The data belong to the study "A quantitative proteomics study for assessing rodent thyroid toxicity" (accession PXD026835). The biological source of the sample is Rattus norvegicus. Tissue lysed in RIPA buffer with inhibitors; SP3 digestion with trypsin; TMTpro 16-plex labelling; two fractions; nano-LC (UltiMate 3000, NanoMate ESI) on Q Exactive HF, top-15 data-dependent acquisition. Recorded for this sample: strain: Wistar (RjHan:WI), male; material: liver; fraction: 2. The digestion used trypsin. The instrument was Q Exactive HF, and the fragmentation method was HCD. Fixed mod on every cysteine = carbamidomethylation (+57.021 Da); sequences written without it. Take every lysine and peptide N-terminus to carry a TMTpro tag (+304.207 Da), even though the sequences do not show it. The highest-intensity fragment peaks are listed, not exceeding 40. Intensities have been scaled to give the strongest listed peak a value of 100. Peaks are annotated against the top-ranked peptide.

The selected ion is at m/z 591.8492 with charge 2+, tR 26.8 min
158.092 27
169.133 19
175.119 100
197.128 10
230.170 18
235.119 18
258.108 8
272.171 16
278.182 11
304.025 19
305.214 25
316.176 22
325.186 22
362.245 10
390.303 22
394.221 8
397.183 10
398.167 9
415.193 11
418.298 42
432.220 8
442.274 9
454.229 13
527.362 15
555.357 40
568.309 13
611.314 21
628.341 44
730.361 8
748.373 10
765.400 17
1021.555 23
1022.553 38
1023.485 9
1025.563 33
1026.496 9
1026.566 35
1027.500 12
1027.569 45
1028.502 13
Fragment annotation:
y1+	175.119
y3+	432.220
y5+	628.341
y6+	765.400
b1+	418.298
b2+	555.357
y1-NH3+	158.092
y3-NH3+	415.193
y5-NH3+	611.314
y6-NH3+	748.373
a1+	390.303
a2+	527.362
int(PV-CO)	169.133
int(PV)	197.128
int(HP)	235.119
int(QE)	258.108
int(PVQ)	325.186
int(PVQE)	454.229
tag ion	305.214
Candidate peptides:
  IHPVQER (0.45)
  LHPVQER (0.45)